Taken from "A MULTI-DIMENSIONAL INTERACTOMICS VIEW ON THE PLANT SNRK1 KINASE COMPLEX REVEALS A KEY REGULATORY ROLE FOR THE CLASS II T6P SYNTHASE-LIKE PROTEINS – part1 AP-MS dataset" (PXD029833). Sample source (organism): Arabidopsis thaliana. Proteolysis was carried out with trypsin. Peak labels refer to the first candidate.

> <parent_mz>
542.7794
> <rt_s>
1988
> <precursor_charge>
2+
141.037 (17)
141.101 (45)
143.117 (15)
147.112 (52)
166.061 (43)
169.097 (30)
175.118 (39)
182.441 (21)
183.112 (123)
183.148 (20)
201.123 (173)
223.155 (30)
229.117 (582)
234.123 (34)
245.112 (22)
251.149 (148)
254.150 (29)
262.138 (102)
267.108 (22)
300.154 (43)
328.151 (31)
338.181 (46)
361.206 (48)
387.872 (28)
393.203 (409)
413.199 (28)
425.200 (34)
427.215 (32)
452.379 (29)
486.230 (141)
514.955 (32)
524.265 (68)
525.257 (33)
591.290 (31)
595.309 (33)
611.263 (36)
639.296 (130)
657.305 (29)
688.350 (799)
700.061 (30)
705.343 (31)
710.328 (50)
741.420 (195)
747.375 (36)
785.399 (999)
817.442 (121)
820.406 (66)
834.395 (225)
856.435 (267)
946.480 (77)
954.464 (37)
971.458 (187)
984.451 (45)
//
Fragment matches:
int. AP-CO 141.10
y1 147.11
int. AP 169.10
a2 201.12
b2 229.12
y2-NH3 245.11
y2 262.14
b3 300.15
int. PTE 328.15
y3 361.21
y7^2+ 393.20
int. PPTE 425.20
int. PTEV 427.22
y9^2+ 486.23
int. PPTEV 524.27
y5 591.29
b6 595.31
int. PPTEVD 639.30
y6 688.35
y7 785.40
y8 856.44
y9 971.46
Proposed sequence: LDAPPTEVDK (99%)
Chemical formula: C47H77N11O18; Precursor error: -0.5 ppm; Explained intensity: 71%; Bonds covered: 9 of 9; Residues the ladder does not order: none